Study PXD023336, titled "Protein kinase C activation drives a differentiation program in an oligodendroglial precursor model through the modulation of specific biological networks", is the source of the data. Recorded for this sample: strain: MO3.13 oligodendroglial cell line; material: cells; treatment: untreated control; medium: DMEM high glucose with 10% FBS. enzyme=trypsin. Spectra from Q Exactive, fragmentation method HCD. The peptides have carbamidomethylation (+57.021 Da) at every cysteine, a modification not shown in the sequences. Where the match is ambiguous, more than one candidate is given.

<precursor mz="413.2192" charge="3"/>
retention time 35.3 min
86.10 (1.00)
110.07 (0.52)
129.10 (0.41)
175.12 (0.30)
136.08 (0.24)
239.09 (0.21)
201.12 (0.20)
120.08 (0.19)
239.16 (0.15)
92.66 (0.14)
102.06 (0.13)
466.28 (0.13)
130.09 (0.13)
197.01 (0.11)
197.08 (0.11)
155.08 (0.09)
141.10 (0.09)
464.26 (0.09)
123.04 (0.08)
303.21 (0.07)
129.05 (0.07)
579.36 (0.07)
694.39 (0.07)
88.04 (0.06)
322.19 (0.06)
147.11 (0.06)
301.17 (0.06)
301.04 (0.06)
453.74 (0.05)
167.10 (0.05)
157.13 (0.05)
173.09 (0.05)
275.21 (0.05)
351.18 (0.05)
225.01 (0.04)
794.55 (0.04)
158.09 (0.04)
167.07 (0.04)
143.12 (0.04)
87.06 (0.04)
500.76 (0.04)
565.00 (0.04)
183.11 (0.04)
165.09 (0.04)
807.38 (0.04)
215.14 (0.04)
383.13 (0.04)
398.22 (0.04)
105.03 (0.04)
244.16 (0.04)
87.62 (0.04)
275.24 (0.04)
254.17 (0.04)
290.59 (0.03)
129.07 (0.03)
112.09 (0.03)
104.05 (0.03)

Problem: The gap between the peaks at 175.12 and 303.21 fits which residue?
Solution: Gap of 128.09 observed, consistent with residue mass 128.09 for lysine (K).

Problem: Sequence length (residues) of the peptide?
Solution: It contains 10 residues.

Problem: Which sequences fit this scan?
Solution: EALETDLYKR
Confidence: 0.99
Lower-ranked matches: none found

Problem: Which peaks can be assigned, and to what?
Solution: 86.10 imm L/I, 88.04 imm D, 102.06 a1, 112.09 imm R-NH3, 136.08 imm Y, 158.09 y1-NH3, 173.09 a2, 175.12 y1, 303.21 y2, 398.22 y6^2+, 453.74 y7-H2O^2+, 466.28 y3, 579.36 y4, 694.39 y5

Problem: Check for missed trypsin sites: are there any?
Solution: 1 found, after K9.

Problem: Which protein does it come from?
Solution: DNA repair protein XRCC4 (XRCC4, Q13426), residues 170 to 179.

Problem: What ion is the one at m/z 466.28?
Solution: The signal at m/z 466.28 is annotated y3: the last 3 residues (YKR), charge 1+.